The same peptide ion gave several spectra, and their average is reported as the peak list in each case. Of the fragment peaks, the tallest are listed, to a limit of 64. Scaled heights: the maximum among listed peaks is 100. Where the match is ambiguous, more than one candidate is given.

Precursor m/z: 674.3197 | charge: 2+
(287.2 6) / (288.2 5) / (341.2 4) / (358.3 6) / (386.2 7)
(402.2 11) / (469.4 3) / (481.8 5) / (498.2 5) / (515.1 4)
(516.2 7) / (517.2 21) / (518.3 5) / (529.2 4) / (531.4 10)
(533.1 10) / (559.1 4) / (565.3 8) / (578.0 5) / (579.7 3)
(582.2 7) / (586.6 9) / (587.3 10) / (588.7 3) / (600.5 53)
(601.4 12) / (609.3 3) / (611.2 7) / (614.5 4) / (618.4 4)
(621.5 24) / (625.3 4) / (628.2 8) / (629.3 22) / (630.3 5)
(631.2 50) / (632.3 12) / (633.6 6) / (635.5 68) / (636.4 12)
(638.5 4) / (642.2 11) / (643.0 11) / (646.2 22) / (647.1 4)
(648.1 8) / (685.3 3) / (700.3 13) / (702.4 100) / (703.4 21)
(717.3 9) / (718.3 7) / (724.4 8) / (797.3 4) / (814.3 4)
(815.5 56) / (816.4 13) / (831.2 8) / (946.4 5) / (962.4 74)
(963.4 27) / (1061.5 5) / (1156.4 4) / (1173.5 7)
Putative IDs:
* GNDVM[+15.9949]IANDNLR	confident, 99%
Elemental formula: C53H90N18O21S; Intensity explained: 60%
Annotated peaks:
  402.2 y_3+
  517.2 y_4+
  631.2 y_5+
  702.4 y_6+
  815.5 y_7+
  962.4 y_8+
  481.8 y_8++
  1061.5 y_9+
  531.4 y_9++
  588.7 y_10++
  386.2 b_4+
  533.1 b_5+
  646.2 b_6+
  717.3 b_7+
  831.2 b_8+
  946.4 b_9+
  1173.5 b_11+
  685.3 y_6-NH3+
  797.3 y_7-H2O+
  515.1 b_5-H2O+
  516.2 b_5-NH3+
  628.2 b_6-H2O+
  700.3 b_7-NH3+
  814.3 b_8-NH3+
  1156.4 b_11-NH3+
  518.3 y_4+ M+1
  632.3 y_5+ M+1
  647.1 b_6+ M+1
  703.4 y_6+ M+1
  816.4 y_7+ M+1
  963.4 y_8+ M+1

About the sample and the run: Biological source: Escherichia coli. Precursors were fragmented using CID. Fragments were measured at unit resolution, so match them within 0.5 m/z.